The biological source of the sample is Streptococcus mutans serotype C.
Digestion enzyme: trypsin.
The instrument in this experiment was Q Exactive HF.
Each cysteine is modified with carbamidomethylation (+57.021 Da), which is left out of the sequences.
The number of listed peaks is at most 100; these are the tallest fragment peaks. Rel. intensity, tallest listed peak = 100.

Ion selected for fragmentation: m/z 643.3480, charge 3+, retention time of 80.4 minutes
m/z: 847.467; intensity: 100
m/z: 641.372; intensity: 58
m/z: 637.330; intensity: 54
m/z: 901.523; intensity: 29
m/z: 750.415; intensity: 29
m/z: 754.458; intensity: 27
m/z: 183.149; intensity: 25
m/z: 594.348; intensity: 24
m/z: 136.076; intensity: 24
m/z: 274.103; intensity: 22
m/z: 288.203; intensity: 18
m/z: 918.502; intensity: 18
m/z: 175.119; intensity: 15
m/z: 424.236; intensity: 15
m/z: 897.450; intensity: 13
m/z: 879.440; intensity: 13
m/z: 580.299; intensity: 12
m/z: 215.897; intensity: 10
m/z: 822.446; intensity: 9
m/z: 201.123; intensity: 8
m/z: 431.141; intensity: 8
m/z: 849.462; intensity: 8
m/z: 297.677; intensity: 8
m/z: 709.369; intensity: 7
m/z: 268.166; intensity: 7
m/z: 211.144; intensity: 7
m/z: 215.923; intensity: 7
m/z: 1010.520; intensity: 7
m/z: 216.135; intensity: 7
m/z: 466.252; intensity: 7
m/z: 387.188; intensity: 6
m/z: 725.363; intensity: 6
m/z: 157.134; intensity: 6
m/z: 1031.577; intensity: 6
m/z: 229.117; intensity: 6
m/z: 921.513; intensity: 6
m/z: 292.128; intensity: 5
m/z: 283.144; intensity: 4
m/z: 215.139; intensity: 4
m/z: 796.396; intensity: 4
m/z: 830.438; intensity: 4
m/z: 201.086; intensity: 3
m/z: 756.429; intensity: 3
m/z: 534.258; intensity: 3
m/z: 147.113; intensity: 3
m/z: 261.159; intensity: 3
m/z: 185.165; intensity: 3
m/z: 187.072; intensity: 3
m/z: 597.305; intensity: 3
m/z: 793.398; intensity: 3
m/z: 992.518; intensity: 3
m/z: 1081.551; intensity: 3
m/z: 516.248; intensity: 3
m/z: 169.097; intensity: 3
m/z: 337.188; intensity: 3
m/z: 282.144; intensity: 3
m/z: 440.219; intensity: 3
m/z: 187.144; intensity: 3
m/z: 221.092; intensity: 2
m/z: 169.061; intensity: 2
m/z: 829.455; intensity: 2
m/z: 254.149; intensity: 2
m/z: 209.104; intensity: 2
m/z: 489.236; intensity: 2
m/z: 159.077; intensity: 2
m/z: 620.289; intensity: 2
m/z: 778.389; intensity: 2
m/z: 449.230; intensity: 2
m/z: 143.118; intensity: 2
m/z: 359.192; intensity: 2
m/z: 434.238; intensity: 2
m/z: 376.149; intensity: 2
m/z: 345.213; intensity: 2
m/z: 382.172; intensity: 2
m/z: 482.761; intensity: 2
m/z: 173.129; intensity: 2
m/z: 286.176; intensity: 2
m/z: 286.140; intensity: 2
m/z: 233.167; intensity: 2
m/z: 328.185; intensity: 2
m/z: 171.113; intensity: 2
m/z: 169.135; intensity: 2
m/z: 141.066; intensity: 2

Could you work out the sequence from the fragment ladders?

The precursor, m/z 643.3480 with charge state 3+, has neutral mass 1927.022 Da.

With water plus a proton (19.018) as the starting point, the y ladder from the C-terminus reads:
y1 175.119: +156.101 = R
y2 288.203: +113.084 = L/I
y4 580.299: +292.096 = a gap that fits E + Y (order open)
y5 637.330: +57.031 = G
y6 750.415: +113.085 = L/I
y7 847.467: +97.052 = P
y8 918.502: +71.035 = A
y9 1031.577: +113.075 = L/I
The gap from the last y ion to the whole peptide (MH+) is 896.45, which corresponds to a gap that this step does not resolve

b ions in order from the N-terminus, measured from a proton (1.007):
b2 216.135: +215.128 = a gap that fits K + S (order open)
b4 434.238: +218.103 = a gap that fits A + F (order open)
b5 597.305: +163.067 = Y
b6 725.363: +128.058 = Q
b7 796.396: +71.033 = A
b8 897.450: +101.054 = T
b9 1010.520: +113.070 = L/I
b10 1081.551: +71.031 = A

These steps get as far as [215.128][218.103]YQATLAPLG[292.096]LR, leaving the gaps open. L is written for L/I.

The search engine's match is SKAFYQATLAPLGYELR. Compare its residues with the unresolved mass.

The gap of 215.128 is SK, calculated 215.127.
The gap of 218.103 is AF, calculated 218.106.
The gap of 292.096 is YE, calculated 292.106.
The peptide's calculated mass is 1927.020 Da.

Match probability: 99%
Peak identities: 136.076: immonium Y; 143.118: int. LG-CO; 169.097: int. AP; 171.113: int. LG; 175.119: y1; 183.149: int. PL-CO; 187.144: int. TL-CO; 211.144: int. PL; 215.139: int. TL; 216.135: b2; 221.092: int. GY; 268.166: int. PLG; 282.144: y4-NH3(2+); 286.176: int. ATL; 288.203: y2; 292.128: int. YQ; 424.236: y7(2+); 434.238: b4; 440.219: b8-H2O(2+); 449.230: b8(2+); 580.299: y4; 597.305: b5; 637.330: y5; 725.363: b6; 750.415: y6; 778.389: b7-H2O; 796.396: b7; 829.455: y7-H2O; 830.438: y7-NH3; 847.467: y7; 879.440: b8-H2O; 897.450: b8; 918.502: y8; 992.518: b9-H2O; 1010.520: b9; 1031.577: y9; 1081.551: b10